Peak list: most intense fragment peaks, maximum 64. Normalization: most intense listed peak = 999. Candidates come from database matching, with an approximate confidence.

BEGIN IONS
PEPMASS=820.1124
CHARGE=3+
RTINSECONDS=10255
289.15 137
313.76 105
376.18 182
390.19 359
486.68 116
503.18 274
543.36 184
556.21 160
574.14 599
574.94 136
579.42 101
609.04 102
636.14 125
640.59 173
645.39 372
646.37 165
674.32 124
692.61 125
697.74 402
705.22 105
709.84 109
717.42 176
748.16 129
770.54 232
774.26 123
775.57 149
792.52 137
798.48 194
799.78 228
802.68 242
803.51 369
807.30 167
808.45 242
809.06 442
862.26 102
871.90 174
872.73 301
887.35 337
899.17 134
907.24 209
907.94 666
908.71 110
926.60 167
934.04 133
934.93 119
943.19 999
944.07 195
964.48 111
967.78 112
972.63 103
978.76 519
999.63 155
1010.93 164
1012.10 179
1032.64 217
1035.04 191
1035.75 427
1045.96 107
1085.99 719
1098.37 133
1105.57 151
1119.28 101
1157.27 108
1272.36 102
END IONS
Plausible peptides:
* [TMT6plex]-ALAGQVVMSGELEEVAAALTGGR (90%)
Molecular formula: C102[13C]4H181N28[15N]O35S | Mass error: +2.2 ppm | Explained intensity: 40% | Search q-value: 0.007 | Protein match: Dynein-1-beta heavy chain (PAPYR_7517, A0ABQ8UCW4) | Residues: 822-844 | Organism: Paratrimastix pyriformis | Measured neutral mass: 2457.315 Da | Order not shown by the fragments: A1-M8, S9-V15, G21-R23
Peaks accounted for: 943.19 = b17++; 1085.99 = b20++; 907.94 = b16++; 574.14 = y6; 978.76 = b18++; 645.39 = y7; 390.19 = y4; 503.18 = y5; 1035.04 = b19++; 871.90 = b15++; 646.37 = y7 isotope; 556.21 = y6-H2O; 999.63 = b8; 289.15 = y3; 934.04 = b17-H2O++

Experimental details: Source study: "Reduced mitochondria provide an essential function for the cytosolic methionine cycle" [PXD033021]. Origin (species): Paratrimastix pyriformis. Experimental condition: material: cells; tmt channels: differential centrifugation subcellular fractions (LOPIT). For digestion, trypsin was used. The measurements used Orbitrap Fusion as the mass spectrometer and CID for fragmentation. Expect fragment mass errors of up to 0.5 m/z.